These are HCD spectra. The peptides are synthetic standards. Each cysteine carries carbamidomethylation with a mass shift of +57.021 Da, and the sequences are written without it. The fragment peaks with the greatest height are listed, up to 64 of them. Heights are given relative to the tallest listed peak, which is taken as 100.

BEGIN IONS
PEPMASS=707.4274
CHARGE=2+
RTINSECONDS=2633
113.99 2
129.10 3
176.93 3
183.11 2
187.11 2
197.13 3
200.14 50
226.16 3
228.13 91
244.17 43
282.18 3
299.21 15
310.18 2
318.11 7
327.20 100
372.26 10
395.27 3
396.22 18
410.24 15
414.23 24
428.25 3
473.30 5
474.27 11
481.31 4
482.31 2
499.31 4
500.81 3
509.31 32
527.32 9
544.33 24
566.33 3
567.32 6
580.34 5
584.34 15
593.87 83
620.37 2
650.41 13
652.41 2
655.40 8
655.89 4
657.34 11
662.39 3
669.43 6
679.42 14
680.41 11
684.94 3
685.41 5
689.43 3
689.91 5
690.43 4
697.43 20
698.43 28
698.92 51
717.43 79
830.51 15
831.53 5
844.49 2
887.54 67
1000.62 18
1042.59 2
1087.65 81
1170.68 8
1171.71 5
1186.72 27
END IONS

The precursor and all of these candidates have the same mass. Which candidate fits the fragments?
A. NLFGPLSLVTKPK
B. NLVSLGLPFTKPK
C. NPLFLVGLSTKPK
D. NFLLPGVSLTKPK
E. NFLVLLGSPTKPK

Result: B, NLVSLGLPFTKPK. Matches among the b and y ions: 9 for A, 21 for B, 6 for C, 6 for D and 8 for E.

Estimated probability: 99%
Ions assigned: 129.10: y1-H2O; 187.11: int. VS; 200.14: a2; 226.16: y2-H2O; 228.13: b2; 244.17: y2; 299.21: a3; 310.18: b3-NH3; 327.20: b3; 372.26: y3; 396.22: b4-H2O; 414.23: b4; 474.27: int. PFTK; 500.81: y9++; 509.31: b5-H2O; 527.32: b5; 544.33: y10++; 566.33: b6-H2O; 584.34: b6; 593.87: y11++; 620.37: y5; 650.41: y12++; 669.43: a7; 679.42: b7-H2O; 697.43: b7; 698.43: parent-H2O++; 698.92: parent-NH3++; 717.43: y6; 830.51: y7; 887.54: y8; 1000.62: y9; 1042.59: b10; 1087.65: y10; 1170.68: b11; 1186.72: y11